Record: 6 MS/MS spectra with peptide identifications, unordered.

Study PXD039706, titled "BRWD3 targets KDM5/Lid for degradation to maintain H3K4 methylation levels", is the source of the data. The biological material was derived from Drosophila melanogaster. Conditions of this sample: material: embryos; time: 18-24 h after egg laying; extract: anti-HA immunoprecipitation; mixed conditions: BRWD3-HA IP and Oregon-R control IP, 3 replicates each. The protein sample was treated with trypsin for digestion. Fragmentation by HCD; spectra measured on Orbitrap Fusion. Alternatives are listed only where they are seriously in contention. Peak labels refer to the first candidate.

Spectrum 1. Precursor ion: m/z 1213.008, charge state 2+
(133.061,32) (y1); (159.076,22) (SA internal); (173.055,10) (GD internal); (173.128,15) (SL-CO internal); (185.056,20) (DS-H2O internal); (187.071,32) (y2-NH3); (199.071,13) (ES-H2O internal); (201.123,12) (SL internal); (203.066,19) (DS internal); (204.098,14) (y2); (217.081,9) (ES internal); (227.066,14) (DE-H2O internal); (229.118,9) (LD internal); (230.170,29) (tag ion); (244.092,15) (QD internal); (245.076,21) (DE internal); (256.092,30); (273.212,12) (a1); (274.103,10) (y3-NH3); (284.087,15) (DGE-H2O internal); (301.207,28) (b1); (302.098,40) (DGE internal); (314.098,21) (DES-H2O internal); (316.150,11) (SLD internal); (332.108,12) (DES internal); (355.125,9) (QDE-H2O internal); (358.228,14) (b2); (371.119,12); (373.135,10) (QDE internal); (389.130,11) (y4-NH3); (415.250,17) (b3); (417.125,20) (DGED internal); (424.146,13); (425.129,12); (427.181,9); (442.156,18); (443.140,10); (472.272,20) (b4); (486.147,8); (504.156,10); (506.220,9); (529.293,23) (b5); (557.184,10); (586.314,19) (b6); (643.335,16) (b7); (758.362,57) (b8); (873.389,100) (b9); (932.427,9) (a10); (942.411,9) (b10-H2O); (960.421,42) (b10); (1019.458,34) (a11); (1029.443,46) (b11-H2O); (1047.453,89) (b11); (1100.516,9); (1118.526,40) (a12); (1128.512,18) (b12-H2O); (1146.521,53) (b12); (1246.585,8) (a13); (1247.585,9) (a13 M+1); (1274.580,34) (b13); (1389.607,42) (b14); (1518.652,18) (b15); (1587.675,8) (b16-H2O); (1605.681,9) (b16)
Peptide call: (tmt)-AGGGGGGDDSSVQDESLDGEDSAN
Posterior probability: 99%

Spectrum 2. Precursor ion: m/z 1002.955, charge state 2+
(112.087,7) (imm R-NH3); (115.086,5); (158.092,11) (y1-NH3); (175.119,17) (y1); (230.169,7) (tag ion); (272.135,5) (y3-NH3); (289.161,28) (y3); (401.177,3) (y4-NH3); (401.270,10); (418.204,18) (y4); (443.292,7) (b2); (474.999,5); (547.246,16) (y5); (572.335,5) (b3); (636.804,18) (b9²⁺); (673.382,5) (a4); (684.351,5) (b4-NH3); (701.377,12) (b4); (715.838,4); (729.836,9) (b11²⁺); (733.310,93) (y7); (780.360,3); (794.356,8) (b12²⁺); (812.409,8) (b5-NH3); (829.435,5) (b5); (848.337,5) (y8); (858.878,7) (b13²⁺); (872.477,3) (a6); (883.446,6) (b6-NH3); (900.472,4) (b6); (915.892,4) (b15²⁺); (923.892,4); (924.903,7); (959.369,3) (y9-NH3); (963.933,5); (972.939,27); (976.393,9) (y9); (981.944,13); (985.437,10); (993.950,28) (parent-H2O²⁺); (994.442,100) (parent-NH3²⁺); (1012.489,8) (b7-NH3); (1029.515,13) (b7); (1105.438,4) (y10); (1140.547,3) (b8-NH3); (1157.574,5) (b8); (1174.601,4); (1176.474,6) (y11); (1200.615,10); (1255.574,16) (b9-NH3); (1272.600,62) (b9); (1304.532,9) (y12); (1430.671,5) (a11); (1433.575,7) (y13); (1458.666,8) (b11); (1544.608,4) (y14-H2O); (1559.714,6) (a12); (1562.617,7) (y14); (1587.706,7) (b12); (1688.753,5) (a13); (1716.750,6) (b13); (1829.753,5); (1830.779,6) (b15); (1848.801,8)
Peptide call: (tmt)-GREEQAEQDGEEEGGR
Posterior probability: 99%

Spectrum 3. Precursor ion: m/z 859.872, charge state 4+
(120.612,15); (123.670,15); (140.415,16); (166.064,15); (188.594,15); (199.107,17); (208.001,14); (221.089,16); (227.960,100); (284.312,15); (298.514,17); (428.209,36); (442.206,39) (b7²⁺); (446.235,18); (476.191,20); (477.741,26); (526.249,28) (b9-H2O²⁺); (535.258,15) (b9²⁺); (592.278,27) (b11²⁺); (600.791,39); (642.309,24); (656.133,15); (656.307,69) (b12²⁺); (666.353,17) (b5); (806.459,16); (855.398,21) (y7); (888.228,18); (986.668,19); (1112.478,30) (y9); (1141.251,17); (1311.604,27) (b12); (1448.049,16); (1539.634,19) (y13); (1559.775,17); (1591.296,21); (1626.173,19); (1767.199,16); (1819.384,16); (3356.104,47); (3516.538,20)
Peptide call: (tmt)-GGQGHGC(cam)VSGGQPSGC(cam)GQPESNPC(cam)SQSYSQR
Posterior probability: 90%

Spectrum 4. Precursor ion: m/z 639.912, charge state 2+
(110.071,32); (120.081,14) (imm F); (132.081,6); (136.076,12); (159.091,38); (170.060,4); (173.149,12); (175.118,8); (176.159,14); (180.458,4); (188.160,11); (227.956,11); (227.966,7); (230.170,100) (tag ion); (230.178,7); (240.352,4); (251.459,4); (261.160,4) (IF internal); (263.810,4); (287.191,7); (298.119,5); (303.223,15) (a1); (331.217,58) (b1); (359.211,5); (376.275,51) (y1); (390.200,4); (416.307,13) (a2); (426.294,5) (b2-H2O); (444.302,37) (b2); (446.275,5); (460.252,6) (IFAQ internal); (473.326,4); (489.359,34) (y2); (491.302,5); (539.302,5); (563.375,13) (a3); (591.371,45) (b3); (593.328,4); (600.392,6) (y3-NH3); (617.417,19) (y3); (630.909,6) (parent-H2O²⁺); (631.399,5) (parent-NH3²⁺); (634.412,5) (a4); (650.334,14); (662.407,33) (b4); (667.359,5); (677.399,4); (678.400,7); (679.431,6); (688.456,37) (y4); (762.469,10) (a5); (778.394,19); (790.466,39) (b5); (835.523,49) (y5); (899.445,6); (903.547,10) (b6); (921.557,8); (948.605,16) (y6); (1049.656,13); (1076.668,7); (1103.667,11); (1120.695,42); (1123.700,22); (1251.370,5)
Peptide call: (tmt)-TIFAQLK(tmt)
Posterior probability: 99%

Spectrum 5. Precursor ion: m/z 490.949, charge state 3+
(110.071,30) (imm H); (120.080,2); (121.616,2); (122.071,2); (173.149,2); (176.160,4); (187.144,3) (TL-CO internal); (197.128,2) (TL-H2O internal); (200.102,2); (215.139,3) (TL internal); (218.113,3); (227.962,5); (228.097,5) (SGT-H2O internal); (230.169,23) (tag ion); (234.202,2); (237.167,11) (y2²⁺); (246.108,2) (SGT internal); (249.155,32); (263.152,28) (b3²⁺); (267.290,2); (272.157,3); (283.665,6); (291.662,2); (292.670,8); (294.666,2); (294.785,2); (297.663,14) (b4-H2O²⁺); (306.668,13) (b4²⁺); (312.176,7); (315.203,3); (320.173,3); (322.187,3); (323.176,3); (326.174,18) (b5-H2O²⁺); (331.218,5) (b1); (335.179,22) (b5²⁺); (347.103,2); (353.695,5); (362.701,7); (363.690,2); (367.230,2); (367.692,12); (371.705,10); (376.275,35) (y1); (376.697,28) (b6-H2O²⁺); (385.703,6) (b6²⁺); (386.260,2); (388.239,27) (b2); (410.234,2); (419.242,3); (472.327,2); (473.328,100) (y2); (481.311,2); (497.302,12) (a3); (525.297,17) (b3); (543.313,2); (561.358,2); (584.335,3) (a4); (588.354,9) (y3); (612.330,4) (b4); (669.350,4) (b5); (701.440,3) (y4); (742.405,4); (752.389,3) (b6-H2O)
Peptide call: (tmt)-TGHSGTLDPK(tmt)
Posterior probability: 99%

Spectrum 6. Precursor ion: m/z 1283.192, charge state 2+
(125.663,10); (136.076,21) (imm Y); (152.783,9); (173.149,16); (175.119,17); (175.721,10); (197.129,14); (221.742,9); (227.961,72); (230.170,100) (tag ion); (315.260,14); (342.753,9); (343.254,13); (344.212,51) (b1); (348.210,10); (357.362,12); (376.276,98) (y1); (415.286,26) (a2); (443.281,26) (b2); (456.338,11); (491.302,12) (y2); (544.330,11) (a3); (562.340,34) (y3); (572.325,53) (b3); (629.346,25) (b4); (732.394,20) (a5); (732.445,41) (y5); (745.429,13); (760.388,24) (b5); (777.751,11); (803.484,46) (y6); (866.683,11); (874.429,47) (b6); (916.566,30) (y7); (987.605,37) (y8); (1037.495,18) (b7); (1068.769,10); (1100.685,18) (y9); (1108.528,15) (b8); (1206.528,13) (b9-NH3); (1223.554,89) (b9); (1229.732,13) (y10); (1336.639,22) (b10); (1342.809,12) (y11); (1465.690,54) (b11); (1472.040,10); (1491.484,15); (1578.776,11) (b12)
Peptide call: (tmt)-NVEGMNYADIEIALAGLADK(tmt)
Posterior probability: 99%